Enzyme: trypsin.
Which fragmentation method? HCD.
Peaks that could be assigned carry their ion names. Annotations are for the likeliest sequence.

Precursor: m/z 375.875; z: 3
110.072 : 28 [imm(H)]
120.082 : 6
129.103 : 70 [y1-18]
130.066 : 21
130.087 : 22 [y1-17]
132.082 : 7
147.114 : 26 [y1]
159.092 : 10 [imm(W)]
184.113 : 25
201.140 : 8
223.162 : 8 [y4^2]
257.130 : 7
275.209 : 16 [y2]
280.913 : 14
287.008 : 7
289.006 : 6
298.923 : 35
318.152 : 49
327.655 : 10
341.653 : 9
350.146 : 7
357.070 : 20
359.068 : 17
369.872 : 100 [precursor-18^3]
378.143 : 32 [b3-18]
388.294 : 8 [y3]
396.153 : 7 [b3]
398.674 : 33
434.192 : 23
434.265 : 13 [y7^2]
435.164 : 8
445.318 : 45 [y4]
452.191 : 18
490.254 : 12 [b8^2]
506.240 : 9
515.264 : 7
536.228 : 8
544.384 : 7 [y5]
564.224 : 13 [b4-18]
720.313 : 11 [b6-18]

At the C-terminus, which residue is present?
Lysine, symbol K.

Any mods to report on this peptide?
No reportable modification.

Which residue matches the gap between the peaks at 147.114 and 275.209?
The separation is 128.095, consistent with lysine (K) at residue mass 128.095.

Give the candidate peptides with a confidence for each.
EEHWVGLKK
Certainty: confident, 99%

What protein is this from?
Early activation antigen CD69 (CD69, Q07108), residues 139 to 147.

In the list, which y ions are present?
y1, y2, y3, y4, y5 and y7.

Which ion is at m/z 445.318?
The peak at m/z 445.318 is y4: the last 4 residues (GLKK), charge 1+.